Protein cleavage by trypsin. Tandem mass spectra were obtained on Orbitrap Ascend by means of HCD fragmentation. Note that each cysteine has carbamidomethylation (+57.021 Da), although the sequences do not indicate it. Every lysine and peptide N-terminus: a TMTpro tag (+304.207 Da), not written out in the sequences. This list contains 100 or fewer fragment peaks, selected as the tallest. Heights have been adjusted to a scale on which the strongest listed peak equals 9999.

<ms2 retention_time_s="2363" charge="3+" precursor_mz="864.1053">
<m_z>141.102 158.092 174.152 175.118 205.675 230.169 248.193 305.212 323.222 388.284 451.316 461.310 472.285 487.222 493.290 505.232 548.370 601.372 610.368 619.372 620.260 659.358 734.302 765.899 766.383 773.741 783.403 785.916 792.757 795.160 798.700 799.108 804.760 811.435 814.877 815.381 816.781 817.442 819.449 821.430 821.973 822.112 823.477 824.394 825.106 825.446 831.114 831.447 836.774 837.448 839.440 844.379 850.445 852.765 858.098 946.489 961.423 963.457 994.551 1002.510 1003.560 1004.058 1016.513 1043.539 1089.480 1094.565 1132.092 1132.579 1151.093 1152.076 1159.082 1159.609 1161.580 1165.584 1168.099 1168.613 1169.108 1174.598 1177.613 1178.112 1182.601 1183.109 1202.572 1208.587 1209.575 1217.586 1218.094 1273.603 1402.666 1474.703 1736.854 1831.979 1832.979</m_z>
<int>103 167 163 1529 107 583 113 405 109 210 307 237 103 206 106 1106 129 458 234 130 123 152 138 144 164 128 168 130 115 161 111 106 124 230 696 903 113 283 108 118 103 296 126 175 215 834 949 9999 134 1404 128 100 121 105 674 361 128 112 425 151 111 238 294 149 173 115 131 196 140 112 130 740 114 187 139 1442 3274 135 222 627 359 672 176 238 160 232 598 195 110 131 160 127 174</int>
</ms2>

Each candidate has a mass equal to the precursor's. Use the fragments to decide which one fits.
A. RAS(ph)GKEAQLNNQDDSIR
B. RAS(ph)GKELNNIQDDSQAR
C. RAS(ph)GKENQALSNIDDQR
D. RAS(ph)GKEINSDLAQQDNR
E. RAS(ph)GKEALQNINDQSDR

Choose E, RAS(ph)GKEALQNINDQSDR.

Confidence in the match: almost certain, 99%
Ions assigned:
y1-NH3 158.092
y1 175.118
cleaved tag 305.212
b1 461.310
y4-H2O 487.222
y4 505.232
b3-H3PO4 601.372
b6-H3PO4++ 610.368
internal-GKE 619.372
y5 620.260
b6++ 659.358
y6 734.302
b10-H3PO4++ 823.477
precursor-H3PO4+++ 831.447
precursor-H2O+++ 858.098
y14++ 946.489
y8 961.423
b13-H3PO4++ 994.551
y16-H3PO4++ 1016.513
b13++ 1043.539
y9 1089.480
b15++ 1151.093
b16-H3PO4++ 1159.609
y10 1202.572
b16++ 1208.587
y11 1273.603
y12 1402.666